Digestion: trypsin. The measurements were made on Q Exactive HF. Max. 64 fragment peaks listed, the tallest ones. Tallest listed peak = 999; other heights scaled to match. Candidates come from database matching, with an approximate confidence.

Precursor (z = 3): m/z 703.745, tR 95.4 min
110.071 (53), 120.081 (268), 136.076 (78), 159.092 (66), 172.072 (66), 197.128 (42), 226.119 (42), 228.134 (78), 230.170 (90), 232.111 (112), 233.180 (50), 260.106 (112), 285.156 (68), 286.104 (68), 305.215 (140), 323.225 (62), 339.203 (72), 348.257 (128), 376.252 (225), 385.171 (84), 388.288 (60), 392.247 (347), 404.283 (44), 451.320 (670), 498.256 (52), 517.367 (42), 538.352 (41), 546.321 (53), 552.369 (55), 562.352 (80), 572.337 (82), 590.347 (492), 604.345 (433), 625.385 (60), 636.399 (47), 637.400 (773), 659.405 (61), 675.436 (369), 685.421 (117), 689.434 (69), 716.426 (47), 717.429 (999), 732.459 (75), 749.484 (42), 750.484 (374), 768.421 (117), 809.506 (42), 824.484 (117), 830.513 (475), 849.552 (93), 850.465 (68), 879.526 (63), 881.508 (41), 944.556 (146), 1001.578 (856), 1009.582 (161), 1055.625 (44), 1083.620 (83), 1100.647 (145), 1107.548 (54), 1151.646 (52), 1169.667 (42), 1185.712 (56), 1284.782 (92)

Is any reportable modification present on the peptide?
Reportable modification: yes; a TMTpro tag on the N-terminus, carbamidomethylation on C9 and a TMTpro tag on K13.

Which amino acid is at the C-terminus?
Lysine [K].

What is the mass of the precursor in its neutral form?
It is 2108.213 Da, since (m/z − 1.00728) × 3 gives that value.

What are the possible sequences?
[+304.2071]-APMILNGVC[+57.0215]VIWK[+304.2071] (99%)

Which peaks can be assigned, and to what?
[(451.320, "y1"), (637.400, "y2"), (750.484, "y3"), (849.552, "y4"), (1009.582, "y5"), (376.252, "b1"), (604.345, "b3"), (717.429, "b4"), (830.513, "b5"), (944.556, "b6"), (1001.578, "b7"), (1100.647, "b8"), (546.321, "y6-17^2"), (1083.620, "b8-17"), (348.257, "a1"), (689.434, "a4"), (172.072, "internal NG"), (228.134, "internal LN"), (232.111, "internal VC[+57.0215]-28"), (260.106, "internal VC[+57.0215]"), (285.156, "internal LNG"), (159.092, "immonium W"), (305.215, "whole tag")]

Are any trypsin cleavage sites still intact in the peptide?
There are none.

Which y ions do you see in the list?
y1, y2, y3, y4 and y5.

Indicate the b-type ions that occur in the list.
b1, b3, b4, b5, b6, b7 and b8.

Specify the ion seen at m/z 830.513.
Assignment for m/z 830.513: b5, i.e. the first 5 residues (APMIL), charge 1+.